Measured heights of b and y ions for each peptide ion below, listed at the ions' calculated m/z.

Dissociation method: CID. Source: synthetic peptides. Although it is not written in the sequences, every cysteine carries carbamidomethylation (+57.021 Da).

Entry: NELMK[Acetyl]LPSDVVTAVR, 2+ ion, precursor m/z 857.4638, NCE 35
> 345.224 | 10 (y3)
> 357.177 | 70 (b3)
> 446.272 | 40 (y4)
> 488.217 | 30 (b4)
> 545.341 | 40 (y5)
> 644.409 | 20 (y6)
> 658.323 | 120 (b5)
> 679.379 | 20 (y12++)
> 735.921 | 30 (y13++)
> 771.407 | 350 (b6)
> 846.468 | 10 (y8)
> 943.521 | 999 (y9)
> 1056.605 | 290 (y10)
> 1169.587 | 20 (b10)
> 1226.710 | 110 (y11)
> 1268.656 | 30 (b11)
> 1357.751 | 40 (y12)
> 1369.703 | 10 (b12)
> 1539.809 | 40 (b14)

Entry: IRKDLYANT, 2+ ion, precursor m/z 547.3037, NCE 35
> 234.108 | 150 (y2)
> 270.192 | 87 (b2)
> 305.146 | 37 (y3)
> 313.703 | 12 (b5++)
> 395.235 | 87 (b6++)
> 398.287 | 87 (b3)
> 412.711 | 25 (y7++)
> 430.753 | 437 (b7++)
> 468.209 | 100 (y4)
> 487.775 | 874 (b8++)
> 490.762 | 87 (y8++)
> 513.314 | 350 (b4)
> 581.293 | 62 (y5)
> 626.398 | 250 (b5)
> 696.320 | 12 (y6)
> 789.462 | 612 (b6)
> 824.415 | 75 (y7)
> 860.499 | 999 (b7)
> 974.542 | 75 (b8)

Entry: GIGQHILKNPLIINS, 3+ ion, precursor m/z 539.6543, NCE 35
> 171.113 | 11 (b2)
> 220.093 | 55 (y2)
> 228.134 | 33 (b3)
> 333.177 | 66 (y3)
> 356.193 | 22 (b4)
> 360.214 | 11 (b7++)
> 424.261 | 55 (b8++)
> 446.261 | 44 (y4)
> 449.771 | 22 (y8++)
> 481.283 | 77 (b9++)
> 493.252 | 22 (b5)
> 559.345 | 11 (y5)
> 586.351 | 143 (b11++)
> 606.336 | 22 (b6)
> 642.893 | 768 (b12++)
> 656.398 | 22 (y6)
> 695.414 | 22 (y12++)
> 699.435 | 999 (b13++)
> 719.420 | 55 (b7)
> 723.925 | 99 (y13++)
> 756.456 | 724 (b14++)
> 770.441 | 44 (y7)
> 780.467 | 22 (y14++)
> 847.515 | 22 (b8)

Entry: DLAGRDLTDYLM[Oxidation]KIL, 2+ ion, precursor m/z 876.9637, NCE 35
> 373.281 | 30 (y3)
> 513.278 | 20 (b5)
> 520.316 | 20 (y4)
> 560.767 | 30 (b10++)
> 617.309 | 30 (b11++)
> 628.305 | 50 (b6)
> 633.400 | 40 (y5)
> 690.827 | 50 (b12++)
> 727.390 | 20 (y12++)
> 741.389 | 50 (b7)
> 754.874 | 90 (b13++)
> 762.908 | 20 (y13++)
> 796.464 | 130 (y6)
> 811.416 | 999 (b14++)
> 819.450 | 80 (y14++)
> 842.437 | 70 (b8)
> 911.491 | 10 (y7)
> 957.464 | 430 (b9)
> 1012.538 | 10 (y8)
> 1120.527 | 150 (b10)
> 1125.622 | 30 (y9)
> 1233.611 | 270 (b11)
> 1380.646 | 250 (b12)
> 1508.741 | 50 (b13)

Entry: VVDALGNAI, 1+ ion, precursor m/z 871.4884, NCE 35
> 314.171 | 10 (b3)
> 385.208 | 20 (b4)
> 487.287 | 70 (y5)
> 498.292 | 120 (b5)
> 555.314 | 70 (b6)
> 558.325 | 50 (y6)
> 669.357 | 170 (b7)
> 673.352 | 70 (y7)
> 740.394 | 999 (b8)

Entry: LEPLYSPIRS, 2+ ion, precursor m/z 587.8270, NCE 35
> 243.134 | 60 (b2)
> 453.271 | 20 (b4)
> 466.764 | 999 (y8++)
> 472.288 | 30 (y4)
> 531.285 | 20 (y9++)
> 535.306 | 40 (b9++)
> 559.320 | 80 (y5)
> 616.334 | 40 (b5)
> 703.366 | 20 (b6)
> 722.383 | 60 (y6)
> 932.520 | 180 (y8)

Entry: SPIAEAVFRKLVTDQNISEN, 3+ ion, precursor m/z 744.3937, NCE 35
> 262.103 | 10 (y2)
> 349.135 | 70 (y3)
> 576.262 | 10 (y5)
> 606.859 | 40 (b11++)
> 656.393 | 170 (b12++)
> 668.361 | 30 (b7)
> 704.321 | 10 (y6)
> 706.917 | 50 (b13++)
> 764.430 | 70 (b14++)
> 815.430 | 10 (b8)
> 819.348 | 10 (y7)
> 828.459 | 30 (b15++)
> 831.944 | 10 (y14++)
> 867.463 | 30 (y15++)
> 885.481 | 180 (b16++)
> 920.396 | 60 (y8)
> 931.984 | 40 (y16++)
> 942.023 | 989 (b17++)
> 967.503 | 90 (y17++)
> 971.531 | 20 (b9)
> 985.539 | 330 (b18++)
> 1019.464 | 10 (y9)
> 1024.045 | 50 (y18++)
> 1050.060 | 999 (b19++)

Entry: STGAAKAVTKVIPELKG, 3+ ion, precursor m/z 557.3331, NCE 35
> 189.087 | 60 (b2)
> 204.134 | 50 (y2)
> 246.108 | 20 (b3)
> 272.160 | 40 (y5++)
> 317.218 | 350 (y3)
> 328.703 | 20 (y6++)
> 343.695 | 20 (b8++)
> 388.183 | 40 (b5)
> 394.219 | 10 (b9++)
> 442.284 | 70 (y8++)
> 446.261 | 20 (y4)
> 458.267 | 50 (b10++)
> 492.808 | 50 (y9++)
> 507.801 | 170 (b11++)
> 516.278 | 60 (b6)
> 542.342 | 80 (y10++)
> 543.314 | 549 (y5)
> 564.343 | 70 (b12++)
> 577.861 | 30 (y11++)
> 587.315 | 270 (b7)
> 612.869 | 40 (b13++)
> 641.908 | 70 (y12++)
> 656.398 | 210 (y6)
> 677.390 | 999 (b14++)
> 686.383 | 140 (b8)
> 712.945 | 90 (y14++)
> 733.932 | 430 (b15++)
> 741.456 | 859 (y15++)
> 755.466 | 180 (y7)
> 787.431 | 100 (b9)
> 791.980 | 20 (y16++)
> 797.980 | 20 (b16++)
> 883.561 | 30 (y8)
> 915.526 | 60 (b10)
> 984.609 | 20 (y9)
> 1014.594 | 20 (b11)
> 1127.678 | 50 (b12)

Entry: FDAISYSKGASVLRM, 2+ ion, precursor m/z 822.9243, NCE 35
> 263.103 | 130 (b2)
> 306.159 | 50 (y2)
> 334.140 | 190 (b3)
> 419.243 | 120 (y3)
> 431.252 | 30 (y8++)
> 447.224 | 30 (b4)
> 474.768 | 30 (y9++)
> 518.312 | 60 (y4)
> 534.256 | 40 (b5)
> 556.300 | 50 (y10++)
> 564.272 | 10 (b11++)
> 599.816 | 300 (y11++)
> 605.344 | 160 (y5)
> 656.358 | 170 (y12++)
> 676.381 | 150 (y6)
> 691.877 | 789 (y13++)
> 697.319 | 30 (b6)
> 733.403 | 999 (y7)
> 748.399 | 250 (b14++)
> 749.390 | 110 (y14++)
> 784.351 | 50 (b7)
> 861.497 | 320 (y8)
> 912.446 | 40 (b8)
> 948.530 | 599 (y9)
> 969.468 | 50 (b9)
> 1040.505 | 70 (b10)
> 1111.593 | 370 (y10)
> 1127.537 | 20 (b11)
> 1198.625 | 799 (y11)
> 1226.605 | 30 (b12)
> 1311.709 | 50 (y12)
> 1339.689 | 30 (b13)
> 1382.746 | 30 (y13)

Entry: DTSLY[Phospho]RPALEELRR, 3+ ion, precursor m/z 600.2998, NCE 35
> 175.119 | 30 (y1)
> 217.082 | 61 (b2)
> 222.656 | 151 (y3++)
> 287.177 | 151 (y4++)
> 351.698 | 91 (y5++)
> 408.668 | 242 (b6++)
> 444.304 | 61 (y3)
> 492.713 | 182 (b8++)
> 570.336 | 151 (y9++)
> 678.298 | 30 (b11++)
> 691.851 | 545 (y10++)
> 702.389 | 30 (y5)
> 734.840 | 30 (b12++)
> 748.393 | 212 (y11++)
> 791.909 | 999 (y12++)
> 812.890 | 151 (b13++)
> 816.329 | 61 (b6)
> 984.419 | 61 (b8)
> 1226.545 | 30 (b10)
> 1355.588 | 30 (b11)

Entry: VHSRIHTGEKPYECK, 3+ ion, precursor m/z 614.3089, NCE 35
> 237.135 | 190 (b2)
> 240.638 | 20 (b4++)
> 307.143 | 390 (y2)
> 348.655 | 20 (y5++)
> 365.709 | 70 (b6++)
> 412.702 | 50 (y6++)
> 416.233 | 80 (b7++)
> 436.186 | 60 (y3)
> 444.744 | 30 (b8++)
> 477.223 | 20 (y7++)
> 480.268 | 50 (b4)
> 505.734 | 60 (y8++)
> 509.265 | 110 (b9++)
> 556.258 | 270 (y9++)
> 573.312 | 350 (b10++)
> 593.352 | 220 (b5)
> 599.249 | 110 (y4)
> 624.788 | 10 (y10++)
> 681.330 | 20 (y11++)
> 696.302 | 629 (y5)
> 703.370 | 90 (b12++)
> 730.411 | 260 (b6)
> 759.380 | 450 (y12++)
> 767.892 | 999 (b13++)
> 802.896 | 729 (y13++)
> 824.397 | 80 (y6)
> 831.458 | 20 (b7)
> 847.907 | 290 (b14++)
> 871.426 | 80 (y14++)
> 888.480 | 10 (b8)
> 953.440 | 30 (y7)
> 1010.461 | 90 (y8)
> 1017.522 | 90 (b9)
> 1111.509 | 50 (y9)
> 1145.617 | 20 (b10)

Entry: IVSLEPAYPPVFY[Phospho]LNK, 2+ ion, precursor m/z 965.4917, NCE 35
> 529.260 | 20 (y8++)
> 542.318 | 170 (b5)
> 617.269 | 20 (y4)
> 694.836 | 100 (y11++)
> 710.408 | 50 (b7)
> 759.357 | 40 (y12++)
> 764.338 | 60 (y5)
> 815.899 | 20 (y13++)
> 859.415 | 70 (y14++)
> 873.472 | 330 (b8)
> 1057.512 | 809 (y8)
> 1166.646 | 40 (b11)
> 1220.575 | 160 (y9)
> 1291.612 | 30 (y10)
> 1313.714 | 10 (b12)
> 1388.665 | 999 (y11)
> 1517.708 | 20 (y12)